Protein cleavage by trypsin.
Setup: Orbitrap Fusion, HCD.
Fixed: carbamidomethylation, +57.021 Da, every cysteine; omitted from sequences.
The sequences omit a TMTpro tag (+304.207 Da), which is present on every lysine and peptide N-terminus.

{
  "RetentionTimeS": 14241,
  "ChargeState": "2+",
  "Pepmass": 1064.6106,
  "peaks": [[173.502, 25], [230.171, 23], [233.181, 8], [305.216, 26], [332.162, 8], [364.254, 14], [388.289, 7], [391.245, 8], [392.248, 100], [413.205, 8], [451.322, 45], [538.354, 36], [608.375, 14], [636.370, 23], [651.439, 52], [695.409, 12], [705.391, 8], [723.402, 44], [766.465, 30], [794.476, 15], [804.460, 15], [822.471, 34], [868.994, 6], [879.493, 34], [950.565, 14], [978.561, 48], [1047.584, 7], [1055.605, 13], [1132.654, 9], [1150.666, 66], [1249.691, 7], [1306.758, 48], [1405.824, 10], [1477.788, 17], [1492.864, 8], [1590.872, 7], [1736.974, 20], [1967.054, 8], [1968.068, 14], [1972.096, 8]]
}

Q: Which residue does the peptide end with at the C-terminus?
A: K = lysine.

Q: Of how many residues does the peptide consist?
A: Residue count: 15.

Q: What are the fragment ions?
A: 305.216 intact tag, 332.162 internal PFS, 364.254 a1, 392.248 b1, 413.205 internal PSLD, 451.322 y1, 538.354 y2, 608.375 a3, 636.370 b3, 651.439 y3, 695.409 a4, 705.391 b4-H2O, 723.402 b4, 766.465 y4, 794.476 a5, 804.460 b5-H2O, 822.471 b5, 868.994 y14++, 879.493 b6, 950.565 a7, 978.561 b7, 1047.584 b8-H2O, 1055.605 precursor-H2O++, 1132.654 y8-H2O, 1150.666 y8, 1249.691 b10, 1306.758 y10, 1405.824 y11, 1477.788 b12, 1492.864 y12, 1590.872 b13, 1736.974 y14

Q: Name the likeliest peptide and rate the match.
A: SPFSVGVSPSLDLSK
Probability: 99%

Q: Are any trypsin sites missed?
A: Missed sites: 0.

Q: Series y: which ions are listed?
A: y1, y2, y3, y4, y8, y10, y11, y12 and y14.

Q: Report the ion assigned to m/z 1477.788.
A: For m/z 1477.788, the assignment is b12: the first 12 residues (SPFSVGVSPSLD), charge 1+.

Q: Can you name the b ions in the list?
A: b1, b3, b4, b5, b6, b7, b10, b12 and b13.